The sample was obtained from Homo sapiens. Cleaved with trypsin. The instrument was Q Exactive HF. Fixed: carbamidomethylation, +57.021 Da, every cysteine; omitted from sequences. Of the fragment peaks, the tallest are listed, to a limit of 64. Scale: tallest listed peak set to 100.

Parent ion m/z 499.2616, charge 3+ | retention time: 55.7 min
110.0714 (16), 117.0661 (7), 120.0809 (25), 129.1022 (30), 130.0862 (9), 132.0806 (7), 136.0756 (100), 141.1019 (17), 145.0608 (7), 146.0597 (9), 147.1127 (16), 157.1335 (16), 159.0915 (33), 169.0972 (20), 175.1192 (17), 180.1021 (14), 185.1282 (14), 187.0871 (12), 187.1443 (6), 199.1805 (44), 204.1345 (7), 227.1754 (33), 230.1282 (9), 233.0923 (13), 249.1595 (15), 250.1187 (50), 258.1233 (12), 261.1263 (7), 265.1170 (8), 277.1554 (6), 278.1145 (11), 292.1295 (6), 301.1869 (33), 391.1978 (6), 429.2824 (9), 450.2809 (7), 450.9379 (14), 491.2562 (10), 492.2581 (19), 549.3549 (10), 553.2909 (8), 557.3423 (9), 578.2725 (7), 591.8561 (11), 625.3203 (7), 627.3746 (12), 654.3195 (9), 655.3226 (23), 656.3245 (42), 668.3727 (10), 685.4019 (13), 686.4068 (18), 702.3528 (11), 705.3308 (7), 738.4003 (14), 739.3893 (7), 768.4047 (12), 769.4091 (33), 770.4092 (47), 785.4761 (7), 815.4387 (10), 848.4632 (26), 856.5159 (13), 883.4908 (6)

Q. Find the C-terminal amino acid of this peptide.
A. It is lysine (K).

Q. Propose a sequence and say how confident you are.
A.
  NYLAWYQQKPGK - firm

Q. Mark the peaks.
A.
136.0756,immonium Y
250.1187,a2
301.1869,y3
159.0915,immonium W
129.1022,y1-H2O
848.4632,y7
147.1127,y1
685.4019,y6
278.1145,b2
668.3727,y6-NH3
557.3423,y5
130.0862,y1-NH3
429.2824,y4
553.2909,y9++
204.1345,y2
391.1978,b3

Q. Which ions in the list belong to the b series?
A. b2 and b3.